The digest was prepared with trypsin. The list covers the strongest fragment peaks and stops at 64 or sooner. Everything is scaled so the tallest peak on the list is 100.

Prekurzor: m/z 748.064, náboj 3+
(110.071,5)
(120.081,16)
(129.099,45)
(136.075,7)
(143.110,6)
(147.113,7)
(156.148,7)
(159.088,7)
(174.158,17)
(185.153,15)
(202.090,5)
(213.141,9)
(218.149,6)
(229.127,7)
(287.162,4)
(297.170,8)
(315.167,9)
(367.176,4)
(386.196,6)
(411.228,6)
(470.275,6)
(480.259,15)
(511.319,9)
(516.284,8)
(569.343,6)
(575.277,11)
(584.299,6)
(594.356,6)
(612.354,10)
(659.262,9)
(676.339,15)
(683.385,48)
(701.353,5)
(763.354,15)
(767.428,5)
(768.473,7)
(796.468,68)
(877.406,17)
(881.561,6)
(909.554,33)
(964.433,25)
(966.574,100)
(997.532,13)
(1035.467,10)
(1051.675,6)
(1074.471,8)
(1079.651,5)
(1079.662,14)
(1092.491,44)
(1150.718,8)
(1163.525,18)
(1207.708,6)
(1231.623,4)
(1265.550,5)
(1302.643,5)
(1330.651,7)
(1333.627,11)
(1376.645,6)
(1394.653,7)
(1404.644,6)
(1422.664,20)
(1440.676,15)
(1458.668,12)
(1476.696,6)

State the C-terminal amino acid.
Lysine, K.

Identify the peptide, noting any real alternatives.
RAELVNLIGLAGASNSTGDQQK - 99%

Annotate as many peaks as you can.
147.113 is y(1), 575.277 is y(5), 676.339 is y(6), 763.354 is y(7), 877.406 is y(8), 964.433 is y(9), 1035.467 is y(10), 1092.491 is y(11), 1163.525 is y(12), 1333.627 is y(14), 470.275 is b(4), 569.343 is b(5), 683.385 is b(6), 796.468 is b(7), 909.554 is b(8), 966.574 is b(9), 1079.662 is b(10), 1207.708 is b(12), 386.196 is y(3)-NH3, 1074.471 is y(11)-H2O, 768.473 is a(7), 881.561 is a(8)

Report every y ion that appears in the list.
y1, y5, y6, y7, y8, y9, y10, y11, y12 and y14.

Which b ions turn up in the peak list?
b4, b5, b6, b7, b8, b9, b10 and b12.